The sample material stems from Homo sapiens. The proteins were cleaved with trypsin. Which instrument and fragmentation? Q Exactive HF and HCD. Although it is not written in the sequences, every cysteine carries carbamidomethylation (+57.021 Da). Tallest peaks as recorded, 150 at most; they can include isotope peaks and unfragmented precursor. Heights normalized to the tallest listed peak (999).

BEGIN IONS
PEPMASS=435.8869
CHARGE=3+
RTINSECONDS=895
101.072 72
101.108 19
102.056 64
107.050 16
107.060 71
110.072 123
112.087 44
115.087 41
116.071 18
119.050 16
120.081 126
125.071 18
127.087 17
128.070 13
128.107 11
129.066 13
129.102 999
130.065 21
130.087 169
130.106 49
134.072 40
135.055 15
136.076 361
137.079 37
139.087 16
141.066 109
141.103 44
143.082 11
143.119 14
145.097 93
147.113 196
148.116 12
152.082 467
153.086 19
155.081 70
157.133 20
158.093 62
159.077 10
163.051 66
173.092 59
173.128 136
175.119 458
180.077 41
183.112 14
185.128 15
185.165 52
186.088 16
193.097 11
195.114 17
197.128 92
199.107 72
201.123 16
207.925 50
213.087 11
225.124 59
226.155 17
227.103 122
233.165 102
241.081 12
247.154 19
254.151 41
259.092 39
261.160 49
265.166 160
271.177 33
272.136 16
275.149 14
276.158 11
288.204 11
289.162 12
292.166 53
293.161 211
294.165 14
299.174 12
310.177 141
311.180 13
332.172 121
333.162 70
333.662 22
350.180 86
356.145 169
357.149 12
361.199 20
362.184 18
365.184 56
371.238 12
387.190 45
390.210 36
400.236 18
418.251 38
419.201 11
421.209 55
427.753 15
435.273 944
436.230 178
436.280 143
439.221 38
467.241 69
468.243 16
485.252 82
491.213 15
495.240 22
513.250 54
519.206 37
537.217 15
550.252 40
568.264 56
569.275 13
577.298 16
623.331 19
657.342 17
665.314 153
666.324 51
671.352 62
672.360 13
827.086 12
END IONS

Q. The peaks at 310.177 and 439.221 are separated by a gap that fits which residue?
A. Difference 129.044, in line with glutamate (E) (residue mass 129.043).

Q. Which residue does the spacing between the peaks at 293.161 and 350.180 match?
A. The match is glycine (G): gap 57.019, residue mass 57.021.

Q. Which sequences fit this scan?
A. [+42.0106]-HLGYKPEEYK [85%]

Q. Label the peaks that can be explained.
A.
129.102 → y(1)-H2O
152.082 → a(1)
136.076 → immonium Y
293.161 → b(2)
147.113 → y(1)
356.145 → int PEE
130.087 → y(1)-NH3
265.166 → a(2)
665.314 → y(5)
310.177 → y(2)
110.072 → immonium H
332.172 → b(3)-H2O
350.180 → b(3)
485.252 → a(4)
333.162 → y(5)^2
102.056 → immonium E
568.264 → y(4)
421.209 → y(3)-H2O
513.250 → b(4)
292.166 → y(2)-H2O
130.106 → y(1)-H2O isotope
180.077 → b(1)
550.252 → y(4)-H2O
439.221 → y(3)
519.206 → int PEEY
137.079 → immonium Y isotope
333.662 → y(5)^2 isotope
495.240 → b(4)-H2O
623.331 → b(5)-H2O
101.108 → immonium K
153.086 → a(1) isotope
294.165 → b(2) isotope
275.149 → b(2)-H2O
311.180 → y(2) isotope
357.149 → int PEE isotope
148.116 → y(1) isotope

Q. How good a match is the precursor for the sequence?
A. The deviation from the calculated m/z of 435.8873 is -0.9 ppm.

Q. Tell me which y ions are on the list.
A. y1, y2, y3, y4 and y5.

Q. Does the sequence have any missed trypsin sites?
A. Missed cleavages: none.